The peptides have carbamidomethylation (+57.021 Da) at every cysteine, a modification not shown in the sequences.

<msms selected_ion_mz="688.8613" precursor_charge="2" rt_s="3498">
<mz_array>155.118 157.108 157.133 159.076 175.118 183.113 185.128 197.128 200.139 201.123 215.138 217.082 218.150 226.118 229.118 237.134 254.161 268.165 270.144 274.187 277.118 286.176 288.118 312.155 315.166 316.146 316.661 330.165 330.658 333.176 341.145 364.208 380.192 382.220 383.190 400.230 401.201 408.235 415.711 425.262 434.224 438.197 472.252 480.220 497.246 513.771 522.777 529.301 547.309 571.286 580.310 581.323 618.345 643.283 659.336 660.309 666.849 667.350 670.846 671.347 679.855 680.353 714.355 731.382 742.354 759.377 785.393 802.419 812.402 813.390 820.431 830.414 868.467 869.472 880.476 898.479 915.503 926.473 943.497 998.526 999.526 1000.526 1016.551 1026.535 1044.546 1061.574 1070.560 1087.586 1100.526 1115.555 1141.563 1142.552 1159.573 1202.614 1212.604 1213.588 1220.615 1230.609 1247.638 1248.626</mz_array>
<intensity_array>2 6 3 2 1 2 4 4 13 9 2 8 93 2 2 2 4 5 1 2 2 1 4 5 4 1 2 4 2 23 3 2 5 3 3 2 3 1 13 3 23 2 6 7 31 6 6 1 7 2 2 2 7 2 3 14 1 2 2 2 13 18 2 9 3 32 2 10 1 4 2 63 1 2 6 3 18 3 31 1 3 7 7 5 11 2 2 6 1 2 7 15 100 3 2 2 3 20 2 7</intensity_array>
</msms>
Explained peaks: {"218.150": "y2", "333.176": "y3", "434.224": "y4", "547.309": "y5", "618.345": "y6", "880.476": "y8", "1220.615": "y11", "254.161": "b2", "382.220": "b3", "497.246": "b4", "660.309": "b5", "759.377": "b6", "380.192": "b6^2", "830.414": "b7", "415.711": "b7^2", "943.497": "b8", "472.252": "b8^2", "1044.546": "b9", "522.777": "b9^2", "1159.573": "b10", "1230.609": "b11", "200.139": "y2-H2O", "201.123": "y2-NH3", "315.166": "y3-H2O", "316.146": "y3-NH3", "529.301": "y5-H2O", "1202.614": "y11-H2O", "237.134": "b2-NH3", "364.208": "b3-H2O", "480.220": "b4-NH3", "643.283": "b5-NH3", "742.354": "b6-NH3", "812.402": "b7-H2O", "813.390": "b7-NH3", "926.473": "b8-NH3", "1026.535": "b9-H2O", "513.771": "b9-H2O^2", "1141.563": "b10-H2O", "1142.552": "b10-NH3", "571.286": "b10-H2O^2", "1212.604": "b11-H2O", "1213.588": "b11-NH3", "731.382": "a6", "802.419": "a7", "915.503": "a8", "1016.551": "a9", "679.855": "prec-H2O^2", "680.353": "prec-NH3^2", "157.133": "internal AL-CO", "185.128": "internal AL", "197.128": "internal LT-H2O", "215.138": "internal LT", "217.082": "internal TD", "226.118": "internal PQ", "268.165": "internal ALT-H2O", "286.176": "internal ALT", "288.118": "internal TDA", "312.155": "internal LTD-H2O", "330.165": "internal LTD", "341.145": "internal PQD", "401.201": "internal ALTD"}
Shortlist:
- RPQDYVALTDAK [0.99]
Modifications: none; Molecular formula: C60H97N17O20; Mass error: -1.1 ppm; Intensity explained: 88%; Source protein: Aconitate hydratase (acnA, Q5LR20); Residues: 386-397; Measured neutral mass: 1375.708 Da; Order not fixed by the main ion series: none

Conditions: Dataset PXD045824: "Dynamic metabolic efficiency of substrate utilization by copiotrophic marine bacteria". The study covers Alteromonas macleodii and Ruegeria pomeroyi DSS-3. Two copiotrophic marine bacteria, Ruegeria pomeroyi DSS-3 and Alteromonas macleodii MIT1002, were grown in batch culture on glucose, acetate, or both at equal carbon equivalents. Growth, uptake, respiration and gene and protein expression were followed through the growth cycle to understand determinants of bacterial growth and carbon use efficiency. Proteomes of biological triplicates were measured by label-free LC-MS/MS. Sample details: strain: DSS-3; material: cells; medium: glucose + acetate. Enzyme used for proteolysis: trypsin. The experiment used Orbitrap Fusion as its mass spectrometer.